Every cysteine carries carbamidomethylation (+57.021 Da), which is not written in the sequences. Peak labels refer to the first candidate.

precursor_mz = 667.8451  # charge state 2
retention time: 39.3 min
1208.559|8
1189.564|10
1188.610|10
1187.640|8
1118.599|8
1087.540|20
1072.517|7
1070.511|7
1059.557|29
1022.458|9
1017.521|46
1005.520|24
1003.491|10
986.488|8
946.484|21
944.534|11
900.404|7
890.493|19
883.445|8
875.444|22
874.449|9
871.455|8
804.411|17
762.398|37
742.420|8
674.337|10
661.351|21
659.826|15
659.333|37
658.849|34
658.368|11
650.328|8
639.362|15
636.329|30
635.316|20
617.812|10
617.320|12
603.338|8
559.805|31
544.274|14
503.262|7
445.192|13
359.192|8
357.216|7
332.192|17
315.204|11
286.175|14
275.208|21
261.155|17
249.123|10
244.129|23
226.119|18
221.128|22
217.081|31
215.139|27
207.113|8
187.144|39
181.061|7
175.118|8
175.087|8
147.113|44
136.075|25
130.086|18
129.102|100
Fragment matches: 129.102 [y1-H2O]; 130.086 [y1-NH3]; 147.113 [y1]; 217.081 [b2]; 244.129 [y2-NH3]; 261.155 [y2]; 332.192 [y3]; 357.216 [internal LDK]; 445.192 [b4]; 503.262 [y9²⁺]; 559.805 [y10²⁺]; 617.320 [y11²⁺]; 659.333 [precursor-NH3²⁺]; 661.351 [y6]; 674.337 [b6]; 762.398 [y7]; 874.449 [b8]; 890.493 [y8]; 1003.491 [b9]; 1005.520 [y9]; 1118.599 [y10]
Sequence: TDLDKTSLEANK, 99%
Mods: none
Molecular formula: C55H95N15O23
Calculated monoisotopic mass: 1333.6725 Da
Bond coverage: 10 of 11
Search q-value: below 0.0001
Order not fixed by the main ion series: S7-L8

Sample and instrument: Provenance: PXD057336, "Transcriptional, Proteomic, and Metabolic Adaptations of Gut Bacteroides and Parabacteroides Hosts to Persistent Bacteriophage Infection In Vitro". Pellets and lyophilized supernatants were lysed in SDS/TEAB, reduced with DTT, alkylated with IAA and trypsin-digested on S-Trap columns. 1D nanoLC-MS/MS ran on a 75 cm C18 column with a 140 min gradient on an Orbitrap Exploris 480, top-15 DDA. Proteolytic enzyme: trypsin. Instrument: Orbitrap Exploris 480, HCD.